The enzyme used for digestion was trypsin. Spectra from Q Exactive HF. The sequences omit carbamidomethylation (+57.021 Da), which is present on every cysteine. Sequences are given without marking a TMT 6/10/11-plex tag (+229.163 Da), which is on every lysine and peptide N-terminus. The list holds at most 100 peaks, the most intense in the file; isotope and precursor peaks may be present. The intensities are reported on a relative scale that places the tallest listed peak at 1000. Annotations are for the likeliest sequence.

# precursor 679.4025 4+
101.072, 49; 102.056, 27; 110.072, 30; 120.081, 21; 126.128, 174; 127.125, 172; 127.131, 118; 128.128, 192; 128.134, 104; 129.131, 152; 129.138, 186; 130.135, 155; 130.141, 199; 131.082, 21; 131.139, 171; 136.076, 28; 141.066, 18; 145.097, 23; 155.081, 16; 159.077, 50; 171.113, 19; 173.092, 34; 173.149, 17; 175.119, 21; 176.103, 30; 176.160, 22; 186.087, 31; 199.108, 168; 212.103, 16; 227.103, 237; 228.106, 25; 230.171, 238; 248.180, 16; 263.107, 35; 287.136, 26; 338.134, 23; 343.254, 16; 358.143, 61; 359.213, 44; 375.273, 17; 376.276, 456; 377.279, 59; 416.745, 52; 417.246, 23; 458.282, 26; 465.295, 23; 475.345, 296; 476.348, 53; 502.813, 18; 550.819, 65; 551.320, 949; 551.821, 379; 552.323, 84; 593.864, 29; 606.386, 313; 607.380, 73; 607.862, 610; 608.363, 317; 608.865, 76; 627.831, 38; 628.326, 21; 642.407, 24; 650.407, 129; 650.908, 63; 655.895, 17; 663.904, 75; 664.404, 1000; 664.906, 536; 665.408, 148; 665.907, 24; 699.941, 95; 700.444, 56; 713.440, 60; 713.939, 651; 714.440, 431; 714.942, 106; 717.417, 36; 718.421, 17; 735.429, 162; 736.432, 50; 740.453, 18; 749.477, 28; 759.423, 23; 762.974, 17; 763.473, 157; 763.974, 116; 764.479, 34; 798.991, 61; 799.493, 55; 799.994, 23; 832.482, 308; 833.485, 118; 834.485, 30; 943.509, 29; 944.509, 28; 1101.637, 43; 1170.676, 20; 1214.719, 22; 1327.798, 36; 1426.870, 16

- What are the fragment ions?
  y1: 376.276
y2: 475.345
y3: 606.386
y4: 735.429
y5: 832.482
y5++: 416.745
b1: 359.213
b2: 458.282
b4++: 465.295
b6: 1101.637
b6++: 551.320
b7: 1214.719
b7++: 607.862
b8: 1327.798
b8++: 664.404
b9: 1426.870
b9++: 713.939
b10++: 763.473
b11++: 798.991
y4-H2O: 717.417
y6-NH3: 943.509
b8-NH3++: 655.895
internal TG-CO: 131.082
internal TG-H2O: 141.066
internal AT-CO: 145.097
internal AT-H2O: 155.081
internal TG: 159.077
internal VA: 171.113
internal AT: 173.092
internal GQ: 186.087
internal PE-CO: 199.108
internal PE: 227.103
internal TGQ: 287.136
internal PEM: 358.143
imm Q: 101.072
imm E: 102.056
tag ion: 230.171
tag reporter: 126.128
tag reporter: 127.125
tag reporter: 127.131
tag reporter: 128.128
tag reporter: 128.134
tag reporter: 129.131
tag reporter: 129.138
tag reporter: 130.135
tag reporter: 130.141
tag reporter: 131.139
internal PE 13C: 228.106
y1 13C: 377.279
y5++ 13C: 417.246
y2 13C: 476.348
b6++ 13C: 551.821
b6++ 13C2: 552.323
b7++ 13C: 608.363
b7++ 13C2: 608.865
b8++ 13C: 664.906
b8++ 13C2: 665.408
b8++ 13C3: 665.907
b9++ 13C: 714.440
b9++ 13C2: 714.942
y4-H2O 13C: 718.421
y4 13C: 736.432
b10++ 13C: 763.974
b10++ 13C2: 764.479
b11++ 13C: 799.493
b11++ 13C2: 799.994
y5 13C: 833.485
y5 13C2: 834.485
y6-NH3 13C: 944.509

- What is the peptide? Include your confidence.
  EVNKGDILVVATGQPEMVK [secure, 99%]

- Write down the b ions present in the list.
  b1, b2, b4, b6, b7, b8, b9, b10 and b11.

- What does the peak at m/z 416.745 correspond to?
  m/z 416.745 represents y5++, namely the last 5 residues (PEMVK), charge 2+.

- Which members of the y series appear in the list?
  y1, y2, y3, y4 and y5.

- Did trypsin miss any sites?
  1: after K4.